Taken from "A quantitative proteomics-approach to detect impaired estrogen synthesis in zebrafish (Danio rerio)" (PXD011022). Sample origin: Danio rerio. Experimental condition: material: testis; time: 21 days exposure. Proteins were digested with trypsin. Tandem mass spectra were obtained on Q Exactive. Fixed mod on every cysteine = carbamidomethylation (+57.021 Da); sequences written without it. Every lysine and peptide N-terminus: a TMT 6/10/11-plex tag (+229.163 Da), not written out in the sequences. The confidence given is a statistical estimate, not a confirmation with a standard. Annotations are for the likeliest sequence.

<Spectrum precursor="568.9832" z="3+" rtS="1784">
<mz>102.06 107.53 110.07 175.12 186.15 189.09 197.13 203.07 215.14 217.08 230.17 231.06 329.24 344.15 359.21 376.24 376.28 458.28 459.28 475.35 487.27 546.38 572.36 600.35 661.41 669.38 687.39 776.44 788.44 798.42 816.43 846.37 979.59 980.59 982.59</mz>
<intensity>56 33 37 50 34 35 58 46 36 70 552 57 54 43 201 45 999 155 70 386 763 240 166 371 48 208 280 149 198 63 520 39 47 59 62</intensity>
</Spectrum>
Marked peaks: 376.28 [y1 +K] | 475.35 [y2 +V] | 546.38 [y3 +A] | 661.41 [y4 +D] | 776.44 [y5 +D] | 359.21 [b1 +E] | 487.27 [b2 +Q] | 600.35 [b3 +I] | 687.39 [b4 +S] | 816.43 [b5 +E] | 669.38 [b4-H2O] | 798.42 [b5-H2O] | 459.28 [a2] | 572.36 [a3] | 788.44 [a5] | 189.09 [internal SE-CO] | 203.07 [internal DD-CO] | 217.08 [internal SE] | 231.06 [internal DD] | 344.15 [internal IDD] | 102.06 [imm E] | 230.17 [cleaved tag]
Peptide: EQISEIDDAVK, probability 0.99
PTMs: only the fixed ones | Formula: C68[13C]8H127N15[15N]2O26 | Monoisotopic mass: 1703.9347 Da | Intensity explained: 89% | Cleavages seen: 10 of 10 | Precursor neutral mass: 1703.928 Da | Order not fixed by the main ion series: none